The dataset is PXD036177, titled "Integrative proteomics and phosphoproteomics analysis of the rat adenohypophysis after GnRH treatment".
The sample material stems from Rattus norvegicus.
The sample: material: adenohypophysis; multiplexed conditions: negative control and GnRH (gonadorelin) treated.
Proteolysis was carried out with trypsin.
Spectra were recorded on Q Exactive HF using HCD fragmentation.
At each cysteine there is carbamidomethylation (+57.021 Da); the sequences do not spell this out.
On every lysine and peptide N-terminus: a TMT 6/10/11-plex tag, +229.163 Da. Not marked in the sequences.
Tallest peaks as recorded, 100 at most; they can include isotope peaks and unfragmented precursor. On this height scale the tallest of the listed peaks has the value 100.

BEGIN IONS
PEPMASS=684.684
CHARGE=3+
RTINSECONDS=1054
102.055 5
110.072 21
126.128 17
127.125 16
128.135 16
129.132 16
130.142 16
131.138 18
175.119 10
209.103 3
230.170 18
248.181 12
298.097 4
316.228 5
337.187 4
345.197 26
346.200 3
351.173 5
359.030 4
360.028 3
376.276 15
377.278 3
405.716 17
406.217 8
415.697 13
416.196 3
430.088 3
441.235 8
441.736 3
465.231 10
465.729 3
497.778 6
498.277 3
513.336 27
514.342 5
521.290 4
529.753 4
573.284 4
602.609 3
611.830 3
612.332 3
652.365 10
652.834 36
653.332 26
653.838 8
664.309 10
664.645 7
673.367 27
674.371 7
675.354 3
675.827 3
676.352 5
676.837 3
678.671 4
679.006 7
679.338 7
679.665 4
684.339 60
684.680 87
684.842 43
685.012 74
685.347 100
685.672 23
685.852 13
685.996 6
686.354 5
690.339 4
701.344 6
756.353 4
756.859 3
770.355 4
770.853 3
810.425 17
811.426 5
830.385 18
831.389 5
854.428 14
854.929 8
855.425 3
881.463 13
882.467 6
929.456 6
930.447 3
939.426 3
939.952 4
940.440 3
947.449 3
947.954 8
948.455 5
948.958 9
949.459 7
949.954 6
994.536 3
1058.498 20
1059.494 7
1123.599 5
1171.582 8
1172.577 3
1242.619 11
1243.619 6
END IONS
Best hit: N[+0.9840]GGNQEVEIAHCHK
Confidence: 99%
Formula: C80[13C]8H140N24[15N]2O28S
Calculated mass: 2051.0260 Da
Share of listed intensity explained: 66%
Cleavages seen: 11 of 13
Protein: cAMP-dependent protein kinase type II-alpha regulatory subunit (Prkar2a, P12368)
Position in protein: 316-329
Organism: Rattus norvegicus
Annotation: 102.06 Imm-E, 110.07 Imm-H, 126.13 reporter, 127.13 reporter, 128.14 reporter, 129.13 reporter, 130.14 reporter, 131.14 reporter, 209.10 internal AH, 230.17 whole tag, 298.10 internal HC, 337.19 y3²⁺, 345.20 b1, 346.20 b1 isotope, 376.28 y1, 377.28 y1 isotope, 405.72 y4²⁺, 406.22 y4²⁺ isotope, 441.24 y5²⁺, 441.74 y5²⁺ isotope, 497.78 y6²⁺, 498.28 y6²⁺ isotope, 513.34 y2, 514.34 y2 isotope, 573.28 b4, 611.83 y8²⁺, 612.33 y8²⁺ isotope, 673.37 y3, 674.37 y3 isotope, 676.35 y9²⁺, 679.01 precursor-NH3³⁺, 679.34 precursor-NH3³⁺ isotope, 684.68 precursor³⁺, 685.01 precursor³⁺ isotope, 685.35 precursor³⁺ 2nd isotope, 690.34 b11²⁺, 701.34 b5, 770.36 b12²⁺, 770.85 b12²⁺ isotope, 810.43 y4, 811.43 y4 isotope, 830.39 b6, 831.39 b6 isotope, 854.43 y13²⁺, 854.93 y13²⁺ isotope, 855.43 y13²⁺ 2nd isotope, 881.46 y5, 882.47 y5 isotope, 929.46 b7, 1058.50 b8, 1059.49 b8 isotope, 1123.60 y7, 1171.58 b9, 1172.58 b9 isotope, 1242.62 b10, 1243.62 b10 isotope